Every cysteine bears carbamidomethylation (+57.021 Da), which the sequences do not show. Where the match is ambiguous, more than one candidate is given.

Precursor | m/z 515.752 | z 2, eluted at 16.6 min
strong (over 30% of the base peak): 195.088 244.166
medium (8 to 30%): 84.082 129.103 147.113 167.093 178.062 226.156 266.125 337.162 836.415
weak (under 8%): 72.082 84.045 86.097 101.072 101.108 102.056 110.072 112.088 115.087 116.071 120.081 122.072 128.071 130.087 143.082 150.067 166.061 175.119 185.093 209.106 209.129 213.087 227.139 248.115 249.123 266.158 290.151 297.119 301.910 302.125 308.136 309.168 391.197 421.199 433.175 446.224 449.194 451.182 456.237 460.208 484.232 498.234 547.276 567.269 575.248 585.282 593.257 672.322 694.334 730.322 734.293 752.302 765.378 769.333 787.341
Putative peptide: GHAAFTSDPK, probability 99%
Modified residues: none; Monoisotopic mass: 1029.4880 Da; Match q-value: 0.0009; Species: Homo sapiens; Order not shown by the fragments: G1-H2
Peak identities:
* 84.082 = imm. K-NH3
* 101.108 = imm. K
* 110.072 = imm. H
* 115.087 = internal AA-CO
* 120.081 = imm. F
* 129.103 = y1-H2O
* 130.087 = y1-NH3
* 143.082 = internal AA
* 147.113 = y1
* 167.093 = a2
* 185.093 = internal DP-CO
* 195.088 = b2
* 209.106 = internal HA
* 213.087 = internal DP
* 226.156 = y2-H2O
* 227.139 = y2-NH3
* 244.166 = y2
* 248.115 = b3-H2O
* 249.123 = internal FT
* 266.125 = b3
* 290.151 = internal AAF
* 309.168 = a4
* 337.162 = b4
* 391.197 = internal AAFT
* 446.224 = y4
* 451.182 = internal FTSD
* 456.237 = a5
* 484.232 = b5
* 547.276 = y5
* 567.269 = b6-H2O
* 585.282 = b6
* 672.322 = b7
* 694.334 = y6
* 765.378 = y7
* 769.333 = b8-H2O
* 787.341 = b8
* 836.415 = y8

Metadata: This sample is of Homo sapiens origin. Conditions of this sample: time: 7 h; method: label-free. Digested with trypsin. Fragmentation mode: HCD.